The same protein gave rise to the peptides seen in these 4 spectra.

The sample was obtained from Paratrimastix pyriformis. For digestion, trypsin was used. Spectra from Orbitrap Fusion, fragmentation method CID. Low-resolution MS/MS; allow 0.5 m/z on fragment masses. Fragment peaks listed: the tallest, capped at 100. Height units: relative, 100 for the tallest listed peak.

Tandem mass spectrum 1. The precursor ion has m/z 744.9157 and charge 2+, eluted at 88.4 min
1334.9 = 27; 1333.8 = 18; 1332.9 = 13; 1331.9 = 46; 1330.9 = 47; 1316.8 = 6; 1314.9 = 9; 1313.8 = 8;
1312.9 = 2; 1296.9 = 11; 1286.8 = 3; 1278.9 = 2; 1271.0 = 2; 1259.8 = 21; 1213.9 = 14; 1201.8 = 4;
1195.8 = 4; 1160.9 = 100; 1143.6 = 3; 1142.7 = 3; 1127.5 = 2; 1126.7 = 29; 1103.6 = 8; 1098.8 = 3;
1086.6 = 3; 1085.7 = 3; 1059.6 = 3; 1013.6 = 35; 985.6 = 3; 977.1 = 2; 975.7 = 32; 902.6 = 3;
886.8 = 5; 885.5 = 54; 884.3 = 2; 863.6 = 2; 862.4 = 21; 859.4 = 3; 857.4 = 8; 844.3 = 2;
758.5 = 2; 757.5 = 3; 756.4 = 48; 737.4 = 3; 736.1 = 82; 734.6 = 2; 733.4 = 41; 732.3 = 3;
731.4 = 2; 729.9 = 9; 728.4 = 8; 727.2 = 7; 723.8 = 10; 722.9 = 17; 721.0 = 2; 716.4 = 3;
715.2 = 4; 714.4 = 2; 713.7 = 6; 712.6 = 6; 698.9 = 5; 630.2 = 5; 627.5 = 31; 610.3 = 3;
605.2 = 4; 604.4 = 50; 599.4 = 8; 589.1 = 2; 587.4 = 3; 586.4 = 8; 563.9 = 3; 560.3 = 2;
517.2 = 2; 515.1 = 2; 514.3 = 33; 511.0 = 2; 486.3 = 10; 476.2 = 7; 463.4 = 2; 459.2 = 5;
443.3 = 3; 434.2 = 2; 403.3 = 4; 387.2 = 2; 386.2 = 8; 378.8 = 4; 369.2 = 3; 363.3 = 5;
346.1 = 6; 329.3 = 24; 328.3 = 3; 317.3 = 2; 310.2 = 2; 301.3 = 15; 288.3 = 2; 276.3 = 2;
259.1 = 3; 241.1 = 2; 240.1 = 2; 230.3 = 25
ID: (tmt)-VGQLEEQLSTR, secure, 99%
Identified fragments: y2-NH3 = 259.1, y2 = 276.3, a1 = 301.3, b1 = 329.3, y3 = 363.3, b2 = 386.2, b2 M+1 = 387.2, a3 = 486.3, b3 = 514.3, b3 M+1 = 515.1, y5-H2O = 586.4, a4 = 599.4, y5 = 604.4, y5 M+1 = 605.2, b4-NH3 = 610.3, b4 = 627.5, y6 = 733.4, y6 M+1 = 734.6, precursor-H2O^2 = 736.1, b5 = 756.4, b5 M+1 = 757.5, y7 = 862.4, y7 M+1 = 863.6, b6 = 885.5, y8 = 975.7, a7 = 985.6, b7 = 1013.6, y9-H2O = 1085.7, y9 = 1103.6, b8 = 1126.7, y10-H2O = 1142.7, y10 = 1160.9, b9 = 1213.9, b10-H2O = 1296.9, b10 = 1314.9

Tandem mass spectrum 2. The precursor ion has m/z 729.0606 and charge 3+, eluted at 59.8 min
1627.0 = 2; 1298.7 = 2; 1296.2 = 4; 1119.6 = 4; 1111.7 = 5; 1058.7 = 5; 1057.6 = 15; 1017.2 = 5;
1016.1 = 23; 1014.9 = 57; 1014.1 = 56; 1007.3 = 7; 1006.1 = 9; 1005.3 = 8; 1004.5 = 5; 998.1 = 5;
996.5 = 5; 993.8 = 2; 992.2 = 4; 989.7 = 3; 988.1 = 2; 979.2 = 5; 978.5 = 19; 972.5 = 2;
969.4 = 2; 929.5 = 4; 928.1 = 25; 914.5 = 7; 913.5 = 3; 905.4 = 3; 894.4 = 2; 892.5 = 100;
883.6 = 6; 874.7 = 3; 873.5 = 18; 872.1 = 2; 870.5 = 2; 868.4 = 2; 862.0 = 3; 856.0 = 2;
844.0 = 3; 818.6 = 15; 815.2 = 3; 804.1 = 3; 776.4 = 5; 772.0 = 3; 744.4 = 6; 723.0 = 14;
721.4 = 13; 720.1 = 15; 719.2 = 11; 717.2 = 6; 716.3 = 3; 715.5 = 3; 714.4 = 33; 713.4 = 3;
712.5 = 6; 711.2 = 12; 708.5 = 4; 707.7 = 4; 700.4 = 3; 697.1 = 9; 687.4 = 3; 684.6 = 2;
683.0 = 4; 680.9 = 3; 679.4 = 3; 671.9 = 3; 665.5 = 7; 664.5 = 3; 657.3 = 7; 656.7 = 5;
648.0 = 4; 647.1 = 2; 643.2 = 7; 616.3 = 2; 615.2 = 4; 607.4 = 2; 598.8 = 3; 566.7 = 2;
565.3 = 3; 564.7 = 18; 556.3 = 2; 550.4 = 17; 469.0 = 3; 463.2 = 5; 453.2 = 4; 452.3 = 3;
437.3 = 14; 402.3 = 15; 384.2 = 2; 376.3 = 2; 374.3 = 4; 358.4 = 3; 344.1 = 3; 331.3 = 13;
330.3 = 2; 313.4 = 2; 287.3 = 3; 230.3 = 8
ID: (tmt)-TAPGSTPMRPSPPESSK(tmt), secure, 99%
Identified fragments: b1 = 331.3, a2 = 374.3, y1 = 376.3, b2 = 402.3, y6^2 = 437.3, y3 = 550.4, b9^2 = 564.7, y9^2 = 607.4, y4 = 679.4, y11^2 = 721.4, precursor-H2O^3 = 723.0, b6 = 744.4, y12^2 = 772.0, y5 = 776.4, b14^2 = 818.6, y14^2 = 844.0, b15^2 = 862.0, y6 = 873.5, y6 M+1 = 874.7, y15^2 = 892.5, y16^2 = 928.1, b8 = 972.5, y8 = 1057.6, y8 M+1 = 1058.7

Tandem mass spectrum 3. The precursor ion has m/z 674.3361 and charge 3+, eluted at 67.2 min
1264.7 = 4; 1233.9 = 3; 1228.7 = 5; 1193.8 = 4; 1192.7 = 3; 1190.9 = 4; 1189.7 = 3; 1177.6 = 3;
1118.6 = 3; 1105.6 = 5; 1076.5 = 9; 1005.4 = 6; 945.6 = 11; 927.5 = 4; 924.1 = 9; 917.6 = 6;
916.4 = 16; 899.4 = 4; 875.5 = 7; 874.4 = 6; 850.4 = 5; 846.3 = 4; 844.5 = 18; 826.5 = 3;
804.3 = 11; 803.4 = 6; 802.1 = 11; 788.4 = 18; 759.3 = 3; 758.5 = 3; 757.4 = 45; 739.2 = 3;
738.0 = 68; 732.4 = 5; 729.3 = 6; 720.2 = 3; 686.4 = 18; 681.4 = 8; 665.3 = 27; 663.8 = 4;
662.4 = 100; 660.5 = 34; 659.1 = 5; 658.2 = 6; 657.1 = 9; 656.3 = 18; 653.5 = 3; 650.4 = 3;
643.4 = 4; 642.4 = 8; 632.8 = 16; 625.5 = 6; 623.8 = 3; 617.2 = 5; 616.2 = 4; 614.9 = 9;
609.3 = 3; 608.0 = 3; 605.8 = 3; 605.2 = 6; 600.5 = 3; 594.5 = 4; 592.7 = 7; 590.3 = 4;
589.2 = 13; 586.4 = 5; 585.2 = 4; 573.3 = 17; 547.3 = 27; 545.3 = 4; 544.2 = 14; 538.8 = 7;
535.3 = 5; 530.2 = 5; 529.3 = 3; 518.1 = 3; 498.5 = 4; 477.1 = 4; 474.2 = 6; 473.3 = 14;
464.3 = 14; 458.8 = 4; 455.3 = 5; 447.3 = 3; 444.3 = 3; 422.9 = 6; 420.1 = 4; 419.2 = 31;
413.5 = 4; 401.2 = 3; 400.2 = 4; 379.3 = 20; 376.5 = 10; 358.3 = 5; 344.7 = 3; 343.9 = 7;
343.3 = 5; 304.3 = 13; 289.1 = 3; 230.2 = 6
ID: (tmt)-QSQLASTC(cam)QQLQDER, secure, 99%
Identified fragments: y2 = 304.3, b1 = 358.3, b5^2 = 379.3, y3 = 419.2, y3 M+1 = 420.1, y7^2 = 458.8, b7-H2O^2 = 464.3, b7^2 = 473.3, y4-H2O = 529.3, y8^2 = 538.8, b8-H2O^2 = 544.2, y4 = 547.3, b3 = 573.3, y9^2 = 589.2, y10^2 = 632.8, y5-H2O = 642.4, y5 = 660.5, b4 = 686.4, b11^2 = 738.0, b5 = 757.4, b5 M+1 = 758.5, y6 = 788.4, b12^2 = 802.1, b6-H2O = 826.5, b6 = 844.5, y7 = 916.4, b14^2 = 924.1, b7 = 945.6, y8 = 1076.5, b8 = 1105.6, y9 = 1177.6

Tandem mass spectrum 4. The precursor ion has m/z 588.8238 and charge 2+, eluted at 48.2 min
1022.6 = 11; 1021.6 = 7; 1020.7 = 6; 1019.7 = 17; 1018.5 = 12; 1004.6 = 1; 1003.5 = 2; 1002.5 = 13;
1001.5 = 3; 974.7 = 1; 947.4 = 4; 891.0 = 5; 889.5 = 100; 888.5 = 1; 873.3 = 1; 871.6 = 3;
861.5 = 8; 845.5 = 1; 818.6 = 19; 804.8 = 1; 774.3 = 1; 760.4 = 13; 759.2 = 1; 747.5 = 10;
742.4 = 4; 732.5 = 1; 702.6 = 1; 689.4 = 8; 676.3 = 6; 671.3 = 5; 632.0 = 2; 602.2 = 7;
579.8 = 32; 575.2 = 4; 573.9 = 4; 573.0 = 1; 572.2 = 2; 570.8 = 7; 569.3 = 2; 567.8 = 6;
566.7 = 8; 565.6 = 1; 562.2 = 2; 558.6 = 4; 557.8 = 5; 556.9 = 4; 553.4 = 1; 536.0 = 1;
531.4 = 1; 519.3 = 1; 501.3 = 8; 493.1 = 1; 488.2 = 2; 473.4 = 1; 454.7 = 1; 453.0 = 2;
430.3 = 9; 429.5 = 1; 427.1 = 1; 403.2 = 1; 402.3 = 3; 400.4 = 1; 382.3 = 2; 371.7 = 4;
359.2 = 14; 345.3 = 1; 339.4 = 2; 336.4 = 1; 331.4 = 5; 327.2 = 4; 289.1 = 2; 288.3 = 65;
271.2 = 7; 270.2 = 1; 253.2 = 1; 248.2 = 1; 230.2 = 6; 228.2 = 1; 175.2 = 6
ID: (tmt)-EAATSAELR, secure, 99%
Identified fragments: y1 = 175.2, y2-NH3 = 271.2, y2 = 288.3, a1 = 331.4, b1 = 359.2, a2 = 402.3, b2 = 430.3, b3 = 501.3, precursor-H2O^2 = 579.8, b4 = 602.2, b5-H2O = 671.3, y6 = 676.3, b5 = 689.4, b6-H2O = 742.4, y7 = 747.5, b6 = 760.4, y8 = 818.6, a7 = 861.5, b7-H2O = 871.6, b7 = 889.5, b8 = 1002.5, b8 M+1 = 1003.5

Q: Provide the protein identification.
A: Uncharacterized protein (PAPYR_4969, A0ABQ8UME4).

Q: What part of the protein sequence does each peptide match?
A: TAPGSTPMRPSPPESSK (508-524), QSQLASTCQQLQDER (740-754), VGQLEEQLSTR (805-815), EAATSAELR (899-907).

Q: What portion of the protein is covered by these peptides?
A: Residues covered: 52; residues in the protein: 1233; coverage: 4%.